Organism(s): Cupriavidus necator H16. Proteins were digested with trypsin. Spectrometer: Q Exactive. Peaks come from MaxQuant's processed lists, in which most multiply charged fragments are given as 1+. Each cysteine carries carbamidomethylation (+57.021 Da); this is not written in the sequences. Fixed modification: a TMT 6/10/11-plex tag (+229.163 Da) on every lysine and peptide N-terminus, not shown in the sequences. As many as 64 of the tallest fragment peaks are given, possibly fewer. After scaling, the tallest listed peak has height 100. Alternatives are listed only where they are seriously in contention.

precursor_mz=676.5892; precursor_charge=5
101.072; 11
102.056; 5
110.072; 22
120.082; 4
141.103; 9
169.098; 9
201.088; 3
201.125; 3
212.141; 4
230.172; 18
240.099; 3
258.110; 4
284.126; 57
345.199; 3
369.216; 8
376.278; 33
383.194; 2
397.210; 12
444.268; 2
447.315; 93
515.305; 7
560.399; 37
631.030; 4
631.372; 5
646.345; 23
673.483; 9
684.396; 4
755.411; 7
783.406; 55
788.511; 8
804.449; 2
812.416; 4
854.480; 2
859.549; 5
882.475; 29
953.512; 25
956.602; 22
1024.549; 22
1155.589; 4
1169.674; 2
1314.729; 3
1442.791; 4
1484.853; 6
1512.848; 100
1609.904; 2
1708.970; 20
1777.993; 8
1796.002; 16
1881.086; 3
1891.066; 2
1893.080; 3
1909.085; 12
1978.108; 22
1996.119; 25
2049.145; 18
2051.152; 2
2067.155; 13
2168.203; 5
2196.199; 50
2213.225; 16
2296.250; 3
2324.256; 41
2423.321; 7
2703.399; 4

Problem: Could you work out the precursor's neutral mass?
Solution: 3377.910 Da = 5 × (m/z − 1.00728).

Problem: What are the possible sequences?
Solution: DVAMHVAAMKPVSLSAEQVPADLIAK
Confidence: 0.99
Lower-ranked matches: -

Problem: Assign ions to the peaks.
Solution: b10 = 1512.85, y2 = 447.32, PAD internal = 284.13, b5 = 783.41, b17 = 2196.20, b18 = 2324.26, y3 = 560.40, y1 = 376.28, b6 = 882.48, b15 = 1996.12, b7 = 953.51, b4 = 646.35, b8 = 1024.55, imm H = 110.07, y7 = 956.60, b15-H2O = 1978.11, b12 = 1708.97, b16-H2O = 2049.15, whole tag = 230.17, b13 = 1796.00, b16 = 2067.16, b14 = 1909.09, PADL internal = 397.21, imm Q = 101.07, PA internal = 169.10, y4 = 673.48, PA-CO internal = 141.10, y5 = 788.51, b13-H2O = 1777.99, b3 = 515.31, b19 = 2423.32, a5 = 755.41, a10 = 1484.85, imm E = 102.06, a17 = 2168.20, y6 = 859.55, b9 = 1155.59, EQ internal = 258.11, SL internal = 201.13, EQ-H2O internal = 240.10, b1 = 345.20, a14 = 1881.09, a18 = 2296.25, AE internal = 201.09, b2 = 444.27, b14-H2O = 1891.07, VPAD internal = 383.19, y18-NH3²⁺ = 1169.67, a6 = 854.48, b11 = 1609.90

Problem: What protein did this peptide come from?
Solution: Elongation factor Ts (tsf, Q0KA17), residues 174 to 199.

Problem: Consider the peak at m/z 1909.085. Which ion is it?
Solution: That peak, m/z 1909.085, is b14: the first 14 residues (DVAMHVAAMKPVSL), charge 1+.

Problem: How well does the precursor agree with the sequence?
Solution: The theoretical m/z is 676.5877, which gives an error of +2.2 ppm.

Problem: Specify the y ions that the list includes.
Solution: y1, y2, y3, y4, y5, y6 and y7.